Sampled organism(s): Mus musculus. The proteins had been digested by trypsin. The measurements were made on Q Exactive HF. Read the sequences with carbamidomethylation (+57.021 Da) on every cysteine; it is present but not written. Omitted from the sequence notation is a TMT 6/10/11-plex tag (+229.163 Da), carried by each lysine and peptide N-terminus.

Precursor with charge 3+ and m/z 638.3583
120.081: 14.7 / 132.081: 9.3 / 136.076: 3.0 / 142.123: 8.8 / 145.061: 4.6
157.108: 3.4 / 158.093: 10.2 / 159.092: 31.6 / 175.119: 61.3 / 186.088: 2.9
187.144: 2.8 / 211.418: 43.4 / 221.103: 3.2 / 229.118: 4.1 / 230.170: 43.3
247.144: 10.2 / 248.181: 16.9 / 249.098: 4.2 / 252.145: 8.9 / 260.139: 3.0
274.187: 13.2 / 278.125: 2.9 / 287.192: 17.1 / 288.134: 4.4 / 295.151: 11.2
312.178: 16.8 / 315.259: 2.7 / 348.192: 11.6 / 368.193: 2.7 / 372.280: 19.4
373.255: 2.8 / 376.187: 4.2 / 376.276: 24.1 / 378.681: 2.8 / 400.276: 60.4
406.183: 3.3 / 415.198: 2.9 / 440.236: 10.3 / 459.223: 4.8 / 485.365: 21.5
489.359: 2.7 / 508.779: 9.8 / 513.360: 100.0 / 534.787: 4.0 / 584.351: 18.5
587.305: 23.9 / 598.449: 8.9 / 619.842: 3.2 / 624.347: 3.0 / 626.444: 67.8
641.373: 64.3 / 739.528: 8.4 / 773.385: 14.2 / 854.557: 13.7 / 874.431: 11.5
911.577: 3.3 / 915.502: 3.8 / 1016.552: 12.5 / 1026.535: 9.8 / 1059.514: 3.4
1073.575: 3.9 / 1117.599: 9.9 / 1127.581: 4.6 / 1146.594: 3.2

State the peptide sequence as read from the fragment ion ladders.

The precursor is at m/z 638.3583, its charge is 3+, and its neutral mass is 1912.053 Da.

Start at 19.018 (water plus a proton) and follow the y series from the C-terminus:
y1 175.119: +156.101 = R
y2 312.178: +137.059 = H
y3 440.236: +128.058 = Q
y4 587.305: +147.069 = F
y5 773.385: +186.080 = W
y6 874.431: +101.046 = T
y8 1059.514: +185.083 = a gap that could be A + N, or G + Q
From: last y ion; to: whole peptide (MH+); difference: 853.55 = an unresolved gap

Start at 1.007 (a proton) and follow the b series from the N-terminus:
b1 287.192: +286.185 = G with the terminal +229.16
b2 400.276: +113.084 = L/I
b3 513.360: +113.084 = L/I
b4 626.444: +113.084 = L/I
b5 739.528: +113.084 = L/I
b6 854.557: +115.029 = D
b7 911.577: +57.020 = G

Across the two ladders, b 911.577 to the complement of y 874.431: 128.06 = Q

The match is GLLLLDGQTWFQHR (calculated mass 1912.052 Da). Note that the steps do not separate L from I.

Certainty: 0.99
Explained peaks: 175.119 [y_1], 312.178 [y_2], 440.236 [y_3], 587.305 [y_4], 773.385 [y_5], 874.431 [y_6], 1059.514 [y_8], 287.192 [b_1], 400.276 [b_2], 513.360 [b_3], 626.444 [b_4], 739.528 [b_5], 854.557 [b_6], 911.577 [b_7], 157.108 [y_1-H2O], 158.093 [y_1-NH3], 295.151 [y_2-NH3], 378.681 [y_5-NH3 2+], 372.280 [a_2], 485.365 [a_3], 598.449 [a_4], 186.088 [int. GQ], 229.118 [int. LD], 260.139 [int. TW-CO], 288.134 [int. TW], 120.081 [imm(F)], 159.092 [imm(W)], 230.170 [intact tag]